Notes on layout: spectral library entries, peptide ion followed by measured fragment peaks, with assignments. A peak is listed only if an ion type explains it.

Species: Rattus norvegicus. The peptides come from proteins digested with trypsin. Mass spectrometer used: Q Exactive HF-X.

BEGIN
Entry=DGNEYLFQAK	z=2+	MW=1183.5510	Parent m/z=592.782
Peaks
pk 200.140 9 (y_2-H2O) / pk 201.120 16 (y_2-NH3) / pk 218.150 44 (y_2) / pk 269.090 19 (b_3-H2O) / pk 287.100 35 (b_3) / pk 328.200 28 (y_3-H2O) / pk 329.180 36 (y_3-NH3) / pk 346.210 30 (y_3)
pk 347.170 16 (internal-FQA) / pk 389.220 14 (internal-LFQ) / pk 398.130 9 (b_4-H2O) / pk 399.110 8 (b_4-NH3) / pk 416.140 19 (b_4) / pk 493.280 100 (y_4) / pk 606.360 96 (y_5) / pk 769.420 62 (y_6)
pk 898.460 22 (y_7) / pk 1069.540 11 (y_9)
END
Posterior probability: 99%